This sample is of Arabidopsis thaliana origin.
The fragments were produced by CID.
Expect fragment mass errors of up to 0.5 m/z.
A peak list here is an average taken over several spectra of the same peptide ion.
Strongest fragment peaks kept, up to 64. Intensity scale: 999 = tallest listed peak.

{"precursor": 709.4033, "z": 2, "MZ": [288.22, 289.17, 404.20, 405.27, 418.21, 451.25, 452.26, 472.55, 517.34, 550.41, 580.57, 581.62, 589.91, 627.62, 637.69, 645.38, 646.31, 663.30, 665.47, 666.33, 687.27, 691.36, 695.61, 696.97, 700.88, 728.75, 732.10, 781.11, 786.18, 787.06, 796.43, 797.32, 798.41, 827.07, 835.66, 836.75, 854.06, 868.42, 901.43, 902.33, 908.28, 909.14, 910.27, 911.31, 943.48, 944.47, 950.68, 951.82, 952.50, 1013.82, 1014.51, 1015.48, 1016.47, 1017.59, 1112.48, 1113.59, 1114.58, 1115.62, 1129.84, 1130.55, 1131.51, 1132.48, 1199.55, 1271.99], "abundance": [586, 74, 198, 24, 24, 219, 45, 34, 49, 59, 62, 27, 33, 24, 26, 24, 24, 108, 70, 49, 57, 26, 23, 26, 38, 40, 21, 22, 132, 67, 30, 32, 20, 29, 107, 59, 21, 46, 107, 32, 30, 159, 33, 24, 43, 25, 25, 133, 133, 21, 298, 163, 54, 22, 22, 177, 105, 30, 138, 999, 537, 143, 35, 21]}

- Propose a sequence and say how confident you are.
  [+304.2054]-VLSTYFDIR
Posterior probability: 0.98

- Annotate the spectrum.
  1130.55 [b7], 288.22 [y2], 1131.51 [b7+i], 1014.51 [y8], 451.25 [y7^2], 404.20 [b1], 1113.59 [b7-NH3], 901.43 [y7], 1114.58 [b7-NH3+i], 550.41 [y4], 517.34 [b2], 868.42 [b5], 902.33 [y7+i], 797.32 [y6-NH3], 796.43 [y6-H2O], 405.27 [b1+i], 798.41 [y6-NH3+i]

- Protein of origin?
  Ferredoxin-dependent glutamate synthase 1, chloroplastic/mitochondrial (GLU1, Q9ZNZ7), residues 673 to 681.

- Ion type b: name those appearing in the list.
  b1, b2, b5 and b7.